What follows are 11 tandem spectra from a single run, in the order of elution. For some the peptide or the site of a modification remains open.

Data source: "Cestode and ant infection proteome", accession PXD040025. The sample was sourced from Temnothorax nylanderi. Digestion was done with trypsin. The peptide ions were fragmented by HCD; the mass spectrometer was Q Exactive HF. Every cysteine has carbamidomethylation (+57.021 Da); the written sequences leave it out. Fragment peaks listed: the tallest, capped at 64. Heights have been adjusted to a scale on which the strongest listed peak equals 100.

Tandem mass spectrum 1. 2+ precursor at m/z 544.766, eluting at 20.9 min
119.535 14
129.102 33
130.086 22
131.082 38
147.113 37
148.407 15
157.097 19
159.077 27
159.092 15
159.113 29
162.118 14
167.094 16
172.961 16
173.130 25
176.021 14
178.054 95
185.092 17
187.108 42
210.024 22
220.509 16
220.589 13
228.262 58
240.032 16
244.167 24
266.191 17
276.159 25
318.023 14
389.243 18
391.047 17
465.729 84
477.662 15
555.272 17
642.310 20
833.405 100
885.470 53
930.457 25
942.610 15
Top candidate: ASPSQNDIEK
Probability: 85%
Close rivals: another sequence or form 15%
Fragment assignments:
| m/z | ion |
|---|---|
| 129.102 | y1-H2O |
| 130.086 | y1-NH3 |
| 131.082 | a2 |
| 147.113 | y1 |
| 159.077 | b2 |
| 276.159 | y2 |
| 389.243 | y3 |
| 465.729 | y8²⁺ |
| 833.405 | y7 |
| 930.457 | y8 |

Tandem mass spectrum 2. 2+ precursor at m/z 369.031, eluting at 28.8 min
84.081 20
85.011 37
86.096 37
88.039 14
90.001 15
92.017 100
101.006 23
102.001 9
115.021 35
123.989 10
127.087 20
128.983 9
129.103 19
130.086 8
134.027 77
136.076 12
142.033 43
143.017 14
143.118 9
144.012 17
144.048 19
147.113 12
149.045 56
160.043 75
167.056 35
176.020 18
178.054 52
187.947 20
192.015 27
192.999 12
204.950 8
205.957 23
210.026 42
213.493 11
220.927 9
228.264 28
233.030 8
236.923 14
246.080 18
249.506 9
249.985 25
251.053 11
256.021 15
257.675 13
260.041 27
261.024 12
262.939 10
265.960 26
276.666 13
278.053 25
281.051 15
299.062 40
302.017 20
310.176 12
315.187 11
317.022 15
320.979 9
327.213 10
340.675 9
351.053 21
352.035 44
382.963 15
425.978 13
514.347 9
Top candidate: no peptide assigned

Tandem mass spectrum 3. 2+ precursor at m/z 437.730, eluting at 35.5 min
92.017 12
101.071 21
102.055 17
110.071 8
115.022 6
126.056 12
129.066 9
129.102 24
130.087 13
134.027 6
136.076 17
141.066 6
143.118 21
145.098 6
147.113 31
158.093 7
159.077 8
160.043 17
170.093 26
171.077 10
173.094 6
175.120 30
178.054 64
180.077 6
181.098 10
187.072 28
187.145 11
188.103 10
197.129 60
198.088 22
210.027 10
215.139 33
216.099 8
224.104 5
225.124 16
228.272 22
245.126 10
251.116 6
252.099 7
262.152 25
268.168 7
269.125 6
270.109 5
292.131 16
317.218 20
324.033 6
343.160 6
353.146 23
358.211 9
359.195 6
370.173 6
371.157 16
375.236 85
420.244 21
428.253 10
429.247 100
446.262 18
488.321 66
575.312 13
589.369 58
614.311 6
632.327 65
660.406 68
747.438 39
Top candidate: ELGEEGLK
Probability: 90%
Fragment assignments:
| m/z | ion |
|---|---|
| 102.055 | a1 |
| 129.102 | y1-H2O |
| 130.087 | y1-NH3 |
| 147.113 | y1 |
| 215.139 | a2 |
| 225.124 | b2-H2O |
| 317.218 | y3 |
| 428.253 | y4-H2O |
| 446.262 | y4 |
| 575.312 | y5 |
| 614.311 | y6-H2O |
| 632.327 | y6 |
Apparently also in the isolation window: QSATILSR, charge 2, m/z 438.25; its peaks: y1 175.120, b2 216.099, y2 262.152, y3 375.236, y4 488.321, y5 589.369, y6 660.406, y7 747.438

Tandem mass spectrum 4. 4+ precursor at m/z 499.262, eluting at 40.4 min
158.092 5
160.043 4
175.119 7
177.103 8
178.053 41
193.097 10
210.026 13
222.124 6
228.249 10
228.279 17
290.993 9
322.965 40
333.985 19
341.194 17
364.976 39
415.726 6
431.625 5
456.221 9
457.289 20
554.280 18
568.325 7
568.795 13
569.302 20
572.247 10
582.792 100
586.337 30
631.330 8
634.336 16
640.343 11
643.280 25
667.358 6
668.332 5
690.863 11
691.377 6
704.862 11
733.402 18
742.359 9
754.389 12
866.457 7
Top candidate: RPEDNLRPEGPFEGRPK
Probability: 90%
Fragment assignments:
| m/z | ion |
|---|---|
| 415.726 | y7²⁺ |
| 457.289 | y4 |
| 554.280 | b9²⁺ |
| 568.325 | y5-H2O |
| 569.302 | y5-NH3 |
| 582.792 | b10²⁺ |
| 586.337 | y5 |
| 631.330 | b11²⁺ |
| 704.862 | b12²⁺ |
| 733.402 | y6 |

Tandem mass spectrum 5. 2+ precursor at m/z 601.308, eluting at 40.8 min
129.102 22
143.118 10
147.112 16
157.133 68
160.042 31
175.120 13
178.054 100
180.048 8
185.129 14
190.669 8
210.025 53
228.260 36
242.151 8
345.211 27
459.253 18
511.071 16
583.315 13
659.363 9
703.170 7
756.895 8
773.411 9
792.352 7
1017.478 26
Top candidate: AIDENSINPTK
Probability: 98%
Fragment assignments:
| m/z | ion |
|---|---|
| 129.102 | y1-H2O |
| 147.112 | y1 |
| 157.133 | a2 |
| 185.129 | b2 |
| 345.211 | y3 |
| 459.253 | y4 |
| 659.363 | y6 |
| 773.411 | y7 |
| 1017.478 | y9 |

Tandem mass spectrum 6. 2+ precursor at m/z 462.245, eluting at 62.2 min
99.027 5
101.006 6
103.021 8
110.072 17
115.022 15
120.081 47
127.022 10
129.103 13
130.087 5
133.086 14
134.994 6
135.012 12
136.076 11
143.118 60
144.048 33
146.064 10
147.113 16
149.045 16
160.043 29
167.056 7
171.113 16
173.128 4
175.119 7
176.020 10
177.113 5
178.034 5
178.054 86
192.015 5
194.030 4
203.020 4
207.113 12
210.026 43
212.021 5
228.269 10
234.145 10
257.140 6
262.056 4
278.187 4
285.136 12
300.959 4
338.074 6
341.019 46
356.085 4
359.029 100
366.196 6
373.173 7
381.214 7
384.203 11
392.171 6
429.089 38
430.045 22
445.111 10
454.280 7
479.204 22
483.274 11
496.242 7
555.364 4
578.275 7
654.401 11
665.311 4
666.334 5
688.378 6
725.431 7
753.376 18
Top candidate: GLSGIDFSK
Probability: 95%
Fragment assignments:
| m/z | ion |
|---|---|
| 120.081 | Imm-F |
| 129.103 | y1-H2O |
| 130.087 | y1-NH3 |
| 143.118 | a2 |
| 147.113 | y1 |
| 171.113 | b2 |
| 234.145 | y2 |
| 381.214 | y3 |
| 496.242 | y4 |
| 753.376 | y7 |
Apparently also in the isolation window: HFVVFSSVSCGR, charge 3, m/z 461.23; its peaks: y1 175.119, b2 285.136, b3 384.203, y3 392.171, y4 479.204, b4 483.274, y5 578.275

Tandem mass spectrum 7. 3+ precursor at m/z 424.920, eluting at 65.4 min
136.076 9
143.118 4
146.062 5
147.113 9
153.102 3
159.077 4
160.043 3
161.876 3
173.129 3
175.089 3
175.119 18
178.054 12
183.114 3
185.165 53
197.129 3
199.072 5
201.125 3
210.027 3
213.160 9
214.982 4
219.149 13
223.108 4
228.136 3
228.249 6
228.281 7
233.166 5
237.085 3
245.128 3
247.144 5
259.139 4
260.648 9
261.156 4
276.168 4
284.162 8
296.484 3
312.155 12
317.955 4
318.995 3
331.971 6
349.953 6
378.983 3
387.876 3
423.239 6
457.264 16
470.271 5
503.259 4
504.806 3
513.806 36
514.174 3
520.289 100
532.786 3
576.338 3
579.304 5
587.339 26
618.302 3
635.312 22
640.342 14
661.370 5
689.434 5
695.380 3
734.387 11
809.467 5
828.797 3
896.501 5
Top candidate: VFLSSIRPPTR
Probability: 95%
Fragment assignments:
| m/z | ion |
|---|---|
| 175.119 | y1 |
| 219.149 | a2 |
| 247.144 | b2 |
| 259.139 | y2-NH3 |
| 276.168 | y2 |
| 457.264 | y8²⁺ |
| 470.271 | y4 |
| 504.806 | y9-H2O²⁺ |
| 513.806 | y9²⁺ |
| 587.339 | y10²⁺ |
| 809.467 | y7-NH3 |
| 896.501 | y8-NH3 |

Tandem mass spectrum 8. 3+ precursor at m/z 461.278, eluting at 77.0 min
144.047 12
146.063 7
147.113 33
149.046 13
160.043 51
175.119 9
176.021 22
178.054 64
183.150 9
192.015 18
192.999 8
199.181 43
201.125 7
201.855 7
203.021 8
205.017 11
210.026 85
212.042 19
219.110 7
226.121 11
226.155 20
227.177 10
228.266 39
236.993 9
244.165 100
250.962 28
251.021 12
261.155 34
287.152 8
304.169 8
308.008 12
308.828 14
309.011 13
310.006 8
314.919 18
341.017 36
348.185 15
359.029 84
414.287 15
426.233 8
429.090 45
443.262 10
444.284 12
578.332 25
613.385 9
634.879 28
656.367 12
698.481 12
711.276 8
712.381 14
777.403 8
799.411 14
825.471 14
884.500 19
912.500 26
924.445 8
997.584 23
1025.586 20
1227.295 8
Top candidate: ILFRPVPDSLPK
Probability: 95%
Fragment assignments:
| m/z | ion |
|---|---|
| 147.113 | y1 |
| 199.181 | a2 |
| 226.155 | y2-H2O |
| 227.177 | b2 |
| 244.165 | y2 |
| 444.284 | y4 |
| 578.332 | y10²⁺ |
| 634.879 | y11²⁺ |
| 656.367 | y6 |
| 997.584 | a9 |
| 1025.586 | b9 |

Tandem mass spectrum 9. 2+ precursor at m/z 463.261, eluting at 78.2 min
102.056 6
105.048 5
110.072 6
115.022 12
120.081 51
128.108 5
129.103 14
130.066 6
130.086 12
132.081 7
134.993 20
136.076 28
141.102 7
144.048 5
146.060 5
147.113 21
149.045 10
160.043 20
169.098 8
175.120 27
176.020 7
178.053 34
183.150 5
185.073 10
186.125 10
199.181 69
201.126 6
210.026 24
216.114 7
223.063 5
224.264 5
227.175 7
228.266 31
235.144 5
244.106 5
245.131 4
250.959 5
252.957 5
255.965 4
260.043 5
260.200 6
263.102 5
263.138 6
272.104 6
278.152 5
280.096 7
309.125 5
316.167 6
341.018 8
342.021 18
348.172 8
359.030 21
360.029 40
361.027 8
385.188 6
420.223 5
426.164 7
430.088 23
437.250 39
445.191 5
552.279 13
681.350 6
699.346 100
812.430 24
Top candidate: IIFDYVR
Probability: 85%
Close rivals: another sequence or form 15%
Fragment assignments:
| m/z | ion |
|---|---|
| 120.081 | Imm-F |
| 136.076 | Imm-Y |
| 175.120 | y1 |
| 199.181 | a2 |
| 227.175 | b2 |
| 235.144 | internal YV-CO |
| 263.102 | internal FD |
| 263.138 | internal YV |
| 420.223 | y3-NH3 |
| 426.164 | internal FDY |
| 437.250 | y3 |
| 552.279 | y4 |
| 699.346 | y5 |
| 812.430 | y6 |

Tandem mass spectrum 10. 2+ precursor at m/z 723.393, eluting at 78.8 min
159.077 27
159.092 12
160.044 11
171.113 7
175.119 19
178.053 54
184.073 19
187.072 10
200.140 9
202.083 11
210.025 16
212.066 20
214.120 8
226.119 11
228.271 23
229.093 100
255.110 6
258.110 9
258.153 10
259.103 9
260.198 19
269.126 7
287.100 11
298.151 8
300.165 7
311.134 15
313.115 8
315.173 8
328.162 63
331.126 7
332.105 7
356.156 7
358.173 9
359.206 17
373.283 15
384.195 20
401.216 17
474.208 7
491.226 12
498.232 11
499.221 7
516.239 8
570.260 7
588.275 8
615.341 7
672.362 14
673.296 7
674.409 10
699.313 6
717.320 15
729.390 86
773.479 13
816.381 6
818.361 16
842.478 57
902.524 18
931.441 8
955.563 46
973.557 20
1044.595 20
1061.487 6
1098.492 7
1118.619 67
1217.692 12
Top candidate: NKM[Oxidation]TLLSQIEPR
Probability: 60%
Close rivals: another sequence or form 40%
Fragment assignments:
| m/z | ion |
|---|---|
| 175.119 | y1 |
| 226.119 | b2-NH3 |
| 359.206 | b6²⁺ |
| 384.195 | y3-NH3 |
| 401.216 | y3 |
| 474.208 | b4-NH3 |
| 491.226 | b4 |
| 729.390 | y6 |
| 842.478 | y7 |
| 955.563 | y8 |
Apparently also in the isolation window: AGSGEAAEVSVDLLK, charge 2, m/z 723.38; its peaks: y2 260.198, y3 373.283, y6 674.409, y7 773.479, y8 902.524, y9 973.557, y10 1044.595

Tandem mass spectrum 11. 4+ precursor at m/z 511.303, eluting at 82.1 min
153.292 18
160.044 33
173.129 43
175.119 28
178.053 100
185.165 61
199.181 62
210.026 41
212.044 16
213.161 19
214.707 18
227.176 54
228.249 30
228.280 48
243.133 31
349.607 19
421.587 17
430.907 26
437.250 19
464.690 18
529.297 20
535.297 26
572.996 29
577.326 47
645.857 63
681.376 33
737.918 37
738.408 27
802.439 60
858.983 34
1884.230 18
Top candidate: VLLLELAHGAPIRQEVQR
Probability: 90%
Fragment assignments:
| m/z | ion |
|---|---|
| 175.119 | y1 |
| 185.165 | a2 |
| 199.181 | internal LL-CO |
| 213.161 | b2 |
| 227.176 | internal LL |
| 243.133 | internal LE |
| 430.907 | y11³⁺ |
| 535.297 | y14³⁺ |
| 572.996 | y15³⁺ |
| 577.326 | y10²⁺ |
| 645.857 | y11²⁺ |
| 681.376 | y12²⁺ |
| 737.918 | y13²⁺ |
| 802.439 | y14²⁺ |
| 858.983 | y15²⁺ |